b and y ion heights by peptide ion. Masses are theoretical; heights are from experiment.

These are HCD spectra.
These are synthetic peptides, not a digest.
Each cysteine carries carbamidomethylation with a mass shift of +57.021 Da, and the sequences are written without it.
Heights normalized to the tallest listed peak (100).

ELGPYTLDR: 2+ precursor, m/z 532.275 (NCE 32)
175.119|28 = y1
243.134|13 = b2
290.146|27 = y2
334.174|3 = y5^2
382.701|64 = y6^2
403.230|39 = y3
411.211|17 = y7^2
504.278|100 = y4
667.341|59 = y5
764.394|32 = y6
821.415|97 = y7
934.499|2 = y8

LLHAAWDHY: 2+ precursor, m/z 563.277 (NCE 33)
182.081|8 = y1
227.175|4 = b2
319.140|39 = y2
364.234|38 = b3
434.167|14 = y3
435.271|10 = b4
450.193|100 = y7^2
472.741|5 = b8^2
506.309|8 = b5
506.735|13 = y8^2
620.246|12 = y4
691.283|28 = y5
692.388|1 = b6
762.321|54 = y6
807.415|14 = b7
899.379|21 = y7
944.474|2 = b8
1012.464|1 = y8

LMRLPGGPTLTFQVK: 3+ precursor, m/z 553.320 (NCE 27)
147.113|14 = y1
201.120|5 = b3^2
245.132|4 = b2
246.181|8 = y2
261.158|4 = y4^2
311.682|3 = y5^2
363.210|16 = b7^2
401.233|4 = b3
411.736|18 = b8^2
462.260|28 = b9^2
467.274|39 = y8^2
514.317|19 = b4
518.802|4 = b10^2
521.308|32 = y4
569.326|9 = b11^2
622.356|81 = y5
668.391|20 = b6
707.414|22 = y13^2
725.413|100 = b7
735.440|47 = y6
772.935|29 = y14^2
836.488|34 = y7
923.513|20 = b9
933.540|4 = y8
1047.583|5 = y10

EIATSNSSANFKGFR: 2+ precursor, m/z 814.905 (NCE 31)
175.119|42 = y1
243.134|69 = b2
314.171|35 = b3
322.187|12 = y2
379.209|63 = y3
507.304|22 = y4
607.799|27 = y11^2
654.372|27 = y5
658.323|52 = y12^2
693.842|77 = y13^2
750.384|28 = y14^2
768.415|35 = y6
839.452|46 = y7
926.484|59 = y8
1013.516|60 = y9
1127.559|55 = y10
1214.591|100 = y11
1315.639|59 = y12
1386.676|51 = y13
1454.691|11 = b14

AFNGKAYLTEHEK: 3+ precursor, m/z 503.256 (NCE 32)
147.113|31 = y1
219.113|23 = b2
276.155|17 = y2
413.214|41 = y3
542.257|23 = y4
559.796|16 = y9^2
588.306|35 = y10^2
589.309|6 = b6
643.305|83 = y5
645.328|100 = y11^2
718.862|26 = y12^2
752.373|8 = b7
756.389|37 = y6
919.452|37 = y7
990.489|81 = y8

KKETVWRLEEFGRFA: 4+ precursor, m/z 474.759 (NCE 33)
129.102|33 = b2^2
237.123|8 = y2
257.197|4 = b2
258.150|2 = b6^3
293.682|3 = b5^2
299.161|8 = y5^2
386.240|4 = b3
390.893|2 = b9^3
393.224|6 = y3
450.246|100 = y4
464.772|4 = b7^2
487.287|4 = b4
521.314|1 = b8^2
562.796|16 = y9^2
585.835|14 = b9^2
589.977|2 = y14^3
597.314|44 = y5
650.356|16 = b10^2
655.836|98 = y10^2
705.370|9 = y11^2
726.357|8 = y6
755.894|2 = y12^2
820.415|3 = y13^2
968.484|3 = y8

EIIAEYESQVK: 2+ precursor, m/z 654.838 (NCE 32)
147.113|8 = y1
243.134|69 = b2
246.181|8 = y2
356.218|15 = b3
374.240|7 = y3
427.255|4 = b4
461.272|34 = y4
477.232|2 = y8^2
556.298|2 = b5
590.314|21 = y5
753.378|63 = y6
882.420|54 = y7
953.457|100 = y8
1066.542|45 = y9

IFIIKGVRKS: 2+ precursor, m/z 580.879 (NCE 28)
106.050|6 = y1
234.145|6 = y2
261.160|99 = b2
337.719|8 = y6^2
374.244|84 = b3
390.246|6 = y3
394.261|18 = y7^2
450.803|87 = y8^2
464.311|5 = b8^2
487.328|15 = b4
489.314|5 = y4
524.337|57 = y9^2
528.358|55 = b9^2
546.336|100 = y5
615.423|3 = b5
672.444|2 = b6
674.431|77 = y6
787.515|61 = y7
900.599|42 = y8
927.614|4 = b8
1047.667|3 = y9

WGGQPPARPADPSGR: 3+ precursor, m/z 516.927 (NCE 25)
175.119|2 = y1
244.108|8 = b2
301.130|6 = b3
416.225|46 = y4
428.225|1 = y8^2
429.188|13 = b4
512.270|13 = y10^2
560.797|100 = y11^2
567.278|3 = b11^2
624.826|5 = y12^2
653.337|24 = y13^2
681.847|66 = y14^2
699.342|2 = y7
947.485|8 = b9